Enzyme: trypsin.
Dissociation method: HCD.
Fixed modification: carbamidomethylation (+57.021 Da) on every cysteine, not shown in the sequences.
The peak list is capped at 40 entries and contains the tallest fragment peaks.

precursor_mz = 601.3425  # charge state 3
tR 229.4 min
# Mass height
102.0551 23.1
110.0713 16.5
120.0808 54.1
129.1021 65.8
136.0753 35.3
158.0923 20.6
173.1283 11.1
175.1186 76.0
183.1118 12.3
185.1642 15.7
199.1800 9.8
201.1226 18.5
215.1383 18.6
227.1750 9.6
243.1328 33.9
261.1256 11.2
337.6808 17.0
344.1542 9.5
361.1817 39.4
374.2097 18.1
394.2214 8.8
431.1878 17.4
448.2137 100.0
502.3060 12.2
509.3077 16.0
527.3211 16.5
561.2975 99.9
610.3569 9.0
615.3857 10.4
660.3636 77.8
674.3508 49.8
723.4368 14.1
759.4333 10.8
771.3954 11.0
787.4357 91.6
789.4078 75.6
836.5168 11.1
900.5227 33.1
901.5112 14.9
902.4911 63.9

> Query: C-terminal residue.
Arginine (R)

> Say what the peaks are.
175.1186 is y1 +R | 361.1817 is y3 +GE | 448.2137 is y4 +S | 561.2975 is y5 +I | 660.3636 is y6 +V | 789.4078 is y7 +E | 902.4911 is y8 +L | 527.3211 is b5 | 674.3508 is b6 +M(+15.99) | 337.6808 is b6^2+ | 787.4357 is b7 +L | 394.2214 is b7^2+ | 900.5227 is b8 +L | 158.0923 is y1-NH3 | 344.1542 is y3-NH3 | 431.1878 is y4-NH3 | 771.3954 is y7-H2O | 509.3077 is b5-H2O | 610.3569 is b6-CH4SO | 723.4368 is b7-CH4SO | 836.5168 is b8-CH4SO | 901.5112 is precursor^2+ | 173.1283 is int IS-CO | 183.1118 is int IS-H2O | 199.1800 is int LL-CO | 201.1226 is int IS | 215.1383 is int LE-CO | 227.1750 is int LL | 243.1328 is int LE | 261.1256 is int LM(+15.99) | 374.2097 is int LM(+15.99)L | 502.3060 is int LKLM(+15.99) | 102.0551 is imm(E)

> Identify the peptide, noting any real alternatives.
DGLKLM(+15.99)LLLEVISGER 0.99

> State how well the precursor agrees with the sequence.
The m/z should be 601.3413 in theory, so the error is +2.1 ppm.

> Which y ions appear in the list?
y1, y3, y4, y5, y6, y7 and y8.

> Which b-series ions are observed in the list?
b5, b6, b7 and b8.

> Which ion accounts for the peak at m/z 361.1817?
What appears at m/z 361.1817 is y3, namely the last 3 residues (GER), charge 1+.